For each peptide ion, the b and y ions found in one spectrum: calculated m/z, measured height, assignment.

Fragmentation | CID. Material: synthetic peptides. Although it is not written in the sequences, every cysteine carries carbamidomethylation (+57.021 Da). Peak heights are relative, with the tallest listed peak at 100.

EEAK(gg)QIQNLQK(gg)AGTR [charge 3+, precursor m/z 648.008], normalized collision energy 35
202.62 1 y(4)^2
259.09 4 b(2)
276.17 12 y(2)
323.69 15 y(5)^2
330.13 2 b(3)
333.19 61 y(3)
350.67 2 b(5)^2
387.71 16 y(6)^2
404.23 100 y(4)
444.26 46 y(7)^2
471.24 2 b(7)^2
501.28 72 y(8)^2
528.26 6 b(8)^2
565.31 63 y(9)^2
572.27 9 b(4)
584.80 13 b(9)^2
621.85 98 y(10)^2
646.36 5 y(5)
685.88 73 y(11)^2
700.33 6 b(5)
769.90 20 b(11)^2
774.42 70 y(6)
805.42 9 b(12)^2
806.95 27 y(12)^2
813.41 14 b(6)
833.93 10 b(13)^2
842.47 72 y(13)^2
884.45 5 b(14)^2
887.51 16 y(7)
906.99 11 y(14)^2
941.47 7 b(7)
1001.55 19 y(8)
1055.51 4 b(8)
1129.61 4 y(9)
1168.60 3 b(9)
1296.65 2 b(10)

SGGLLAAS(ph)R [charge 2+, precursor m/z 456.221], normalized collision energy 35
145.06 2 b(2)
175.12 4 y(1)
202.08 14 b(3)
242.60 1 y(4)^2
299.14 2 y(5)^2
315.17 85 b(4)
342.12 14 y(2)
355.68 4 y(6)^2
384.19 14 y(7)^2
412.70 2 y(8)^2
413.15 33 y(3)
428.25 97 b(5)
484.19 92 y(4)
499.29 53 b(6)
570.32 7 b(7)
597.28 100 y(5)
710.36 5 y(6)
737.32 1 b(8)
767.38 6 y(7)

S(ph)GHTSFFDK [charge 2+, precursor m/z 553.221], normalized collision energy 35
262.14 11 y(2)
275.59 3 b(5)^2
362.09 18 b(3)
409.21 17 y(3)
422.65 1 b(7)^2
441.21 32 y(7)^2
463.13 7 b(4)
469.72 34 y(8)^2
480.17 2 b(8)^2
643.31 25 y(5)
697.23 3 b(6)
744.36 100 y(6)
844.30 10 b(7)
959.33 19 b(8)

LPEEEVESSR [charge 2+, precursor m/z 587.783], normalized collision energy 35
211.14 2 b(2)
262.15 2 y(2)
340.19 3 b(3)
349.18 8 y(3)
469.23 4 b(4)
478.23 12 y(4)
531.24 100 y(9)^2
577.29 8 y(5)
598.27 2 b(5)
697.34 2 b(6)
706.34 8 y(6)
826.38 2 b(7)
835.38 10 y(7)
964.42 13 y(8)
1061.47 4 y(9)

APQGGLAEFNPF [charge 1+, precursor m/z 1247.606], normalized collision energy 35
524.25 8 y(4)
595.32 6 b(7)
653.29 5 y(5)
724.33 17 y(6)
837.41 2 y(7)
871.43 29 b(9)
894.44 2 y(8)
951.46 11 y(9)
985.47 100 b(10)
1079.52 7 y(10)
1082.53 7 b(11)
1176.57 4 y(11)

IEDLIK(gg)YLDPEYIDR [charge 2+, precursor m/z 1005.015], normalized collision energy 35
358.16 6 b(3)
403.23 3 y(3)
471.24 8 b(4)
566.29 7 y(4)
584.33 8 b(5)
695.34 2 y(5)
713.35 3 y(10)^2
769.90 3 y(11)^2
792.39 100 y(6)
826.47 18 b(6)
860.45 4 b(13)^2
883.95 2 y(13)^2
907.42 41 y(7)
948.47 8 y(14)^2
989.53 8 b(7)
1020.50 15 y(8)
1102.61 20 b(8)
1183.56 37 y(9)
1217.64 38 b(9)
1425.70 22 y(10)
1443.74 2 b(11)
1538.78 3 y(11)
1606.80 2 b(12)
1719.88 3 b(13)
1834.91 2 b(14)

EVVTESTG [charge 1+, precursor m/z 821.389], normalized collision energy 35
264.12 2 y(3)
328.19 7 b(3)
393.16 30 y(4)
429.23 20 b(4)
494.21 67 y(5)
558.28 100 b(5)
593.28 28 y(6)
645.31 87 b(6)
692.35 20 y(7)
746.36 83 b(7)

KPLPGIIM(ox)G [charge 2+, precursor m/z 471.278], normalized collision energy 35
223.07 29 y(2)
226.15 15 b(2)
336.16 25 y(3)
339.24 53 b(3)
360.24 3 b(7)^2
433.76 100 b(8)^2
436.29 5 b(4)
449.24 5 y(4)
493.31 2 b(5)
506.26 2 y(5)
603.32 61 y(6)
606.40 34 b(6)
716.40 20 y(7)
719.48 74 b(7)

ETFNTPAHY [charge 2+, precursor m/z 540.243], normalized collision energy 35
231.10 3 b(2)
319.14 5 y(2)
390.18 3 y(3)
425.20 10 y(7)^2
449.71 3 b(8)^2
475.72 3 y(8)^2
487.23 100 y(4)
492.21 2 b(4)
588.28 26 y(5)
593.26 7 b(5)
702.32 13 y(6)
849.39 11 y(7)

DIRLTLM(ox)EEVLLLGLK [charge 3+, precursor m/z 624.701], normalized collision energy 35
229.12 2 b(2)
260.20 6 y(2)
317.22 45 y(3)
328.74 2 y(6)^2
356.72 2 b(6)^2
378.27 6 y(7)^2
385.22 5 b(3)
430.30 64 y(4)
442.79 2 y(8)^2
494.76 21 b(8)^2
498.30 8 b(4)
507.32 4 y(9)^2
543.39 60 y(5)
559.28 68 b(9)^2
580.83 20 y(10)^2
599.35 21 b(5)
608.82 49 b(10)^2
637.38 9 y(11)^2
656.47 100 y(6)
665.36 45 b(11)^2
687.90 2 y(12)^2
712.44 33 b(6)
721.90 100 b(12)^2
744.44 5 y(13)^2
755.54 68 y(7)
778.44 72 b(13)^2
806.95 68 b(14)^2
822.49 22 y(14)^2
859.47 17 b(7)
863.49 40 b(15)^2
884.58 14 y(8)
988.51 7 b(8)
1013.62 19 y(9)
1117.56 14 b(9)
1160.66 2 y(10)
1216.62 6 b(10)
1329.71 2 b(11)

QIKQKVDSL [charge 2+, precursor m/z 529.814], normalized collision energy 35
219.13 46 y(2)
242.15 11 b(2)
334.16 19 y(3)
345.20 5 y(6)^2
363.24 3 b(6)^2
370.24 3 b(3)
409.24 35 y(7)^2
420.75 59 b(7)^2
433.23 14 y(4)
464.27 59 b(8)^2
498.30 19 b(4)
561.32 41 y(5)
626.40 5 b(5)
689.38 86 y(6)
725.47 11 b(6)
817.48 100 y(7)
840.49 8 b(7)